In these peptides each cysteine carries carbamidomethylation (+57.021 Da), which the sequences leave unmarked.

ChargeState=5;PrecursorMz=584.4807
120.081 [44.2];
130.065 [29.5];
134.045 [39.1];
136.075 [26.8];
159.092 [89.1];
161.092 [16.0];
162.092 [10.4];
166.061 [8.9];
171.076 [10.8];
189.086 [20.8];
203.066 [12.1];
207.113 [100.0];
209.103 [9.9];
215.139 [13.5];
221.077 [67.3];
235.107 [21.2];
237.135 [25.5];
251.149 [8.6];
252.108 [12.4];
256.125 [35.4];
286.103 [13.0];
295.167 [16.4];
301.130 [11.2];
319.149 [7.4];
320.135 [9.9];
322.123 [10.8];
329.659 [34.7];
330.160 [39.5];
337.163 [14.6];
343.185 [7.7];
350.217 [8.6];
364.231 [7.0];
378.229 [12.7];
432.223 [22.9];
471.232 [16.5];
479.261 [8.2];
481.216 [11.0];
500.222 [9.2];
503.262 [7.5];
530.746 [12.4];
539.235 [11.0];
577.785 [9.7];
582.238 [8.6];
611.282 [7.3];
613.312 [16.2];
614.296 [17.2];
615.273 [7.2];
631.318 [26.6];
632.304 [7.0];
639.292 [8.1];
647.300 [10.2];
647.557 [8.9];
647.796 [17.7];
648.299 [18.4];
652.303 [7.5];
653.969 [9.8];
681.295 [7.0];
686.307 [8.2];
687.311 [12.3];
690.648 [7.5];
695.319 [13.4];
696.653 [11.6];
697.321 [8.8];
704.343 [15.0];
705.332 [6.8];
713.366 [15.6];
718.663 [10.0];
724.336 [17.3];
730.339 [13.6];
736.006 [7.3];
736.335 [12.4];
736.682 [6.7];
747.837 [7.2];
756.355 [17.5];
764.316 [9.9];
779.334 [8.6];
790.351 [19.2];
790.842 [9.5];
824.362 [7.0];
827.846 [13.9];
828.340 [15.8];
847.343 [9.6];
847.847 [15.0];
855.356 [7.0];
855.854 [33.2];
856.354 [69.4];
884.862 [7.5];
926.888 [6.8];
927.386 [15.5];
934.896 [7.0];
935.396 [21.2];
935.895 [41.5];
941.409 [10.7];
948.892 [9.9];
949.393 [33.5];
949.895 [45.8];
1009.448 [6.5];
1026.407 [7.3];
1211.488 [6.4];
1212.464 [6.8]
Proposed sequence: SFVHLEPMSHELPCGHTQTVQAHYI (very high)
PTMs: only the fixed ones
Calculated mass: 2917.3640 Da
Error: +1.1 ppm
Intensity explained: 30%
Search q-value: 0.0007
Source protein: Alpha-2-macroglobulin (A2M, P01023)
Residues the ladder does not order: S1-F2, V3-H4, L5-E6, P7-E11, P13-T17, Y24-I25
Ions assigned: 207.11 -> a2, 120.08 -> Imm-F, 136.08 -> Imm-Y, 631.32 -> y5, 432.22 -> y3, 235.11 -> b2, 648.30 -> b11++ M+1, 647.80 -> b11++, 756.36 -> y13++, 614.30 -> y5-NH3, 471.23 -> b4, 295.17 -> y2, 713.37 -> b6, 704.34 -> b12++, 337.16 -> QAH internal, 730.34 -> b19+++, 695.32 -> PMSHEL internal, 736.34 -> y19+++ M+1, 696.65 -> b18+++, 653.97 -> b17+++, 500.22 -> QAHY internal, 350.22 -> VHL internal, 582.24 -> PMSHE internal, 479.26 -> VHLE internal, 503.26 -> y4, 736.01 -> y19+++, 747.84 -> y13-NH3++

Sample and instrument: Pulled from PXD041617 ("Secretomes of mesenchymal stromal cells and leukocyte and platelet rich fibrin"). Biological source: Homo sapiens. Conditioned media (48 h supplement-free culture or L-PRF), 3 kDa ultrafiltration, BCA assay, 10 µg protein trypsin digested; 0.5 µg peptides on Ultimate 3000 nano-LC with Orbitrap Exploris 480, label-free quantitation. Recorded for this sample: material: L-PRF conditioned medium; extract: conditioned medium, 3 kDa ultrafiltration. The proteins underwent trypsin digestion. The spectra were recorded with HCD fragmentation.